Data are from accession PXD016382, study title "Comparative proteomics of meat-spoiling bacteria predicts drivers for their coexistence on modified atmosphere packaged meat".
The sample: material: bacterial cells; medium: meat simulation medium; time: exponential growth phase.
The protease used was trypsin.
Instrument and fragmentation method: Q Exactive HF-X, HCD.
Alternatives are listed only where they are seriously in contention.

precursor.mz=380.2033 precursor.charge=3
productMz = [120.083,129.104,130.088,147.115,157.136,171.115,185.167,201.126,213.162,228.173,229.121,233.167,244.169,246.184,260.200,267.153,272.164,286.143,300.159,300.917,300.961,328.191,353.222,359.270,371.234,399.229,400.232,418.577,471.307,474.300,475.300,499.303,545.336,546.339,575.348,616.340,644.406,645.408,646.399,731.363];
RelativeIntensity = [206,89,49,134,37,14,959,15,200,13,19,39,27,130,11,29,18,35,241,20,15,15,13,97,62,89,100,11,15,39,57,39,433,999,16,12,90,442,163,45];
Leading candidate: FFLDDEKPK - highly likely
Modified residues: none
Molecular formula: C54H79N11O16
Theoretical neutral mass: 1137.5706 Da
Error: +15.3 ppm
Intensity explained: 17%
Bond coverage: 4 of 8
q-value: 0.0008
Order not fixed by the main ion series: F1-L3, D5-K7
Assignments: F immonium at 120.083; y1-H2O at 129.104; y1-NH3 at 130.088; y1 at 147.115; y2 at 244.169; a2 at 267.153; y5-NH3 2+ at 300.159; y5 at 616.340; y6 at 731.363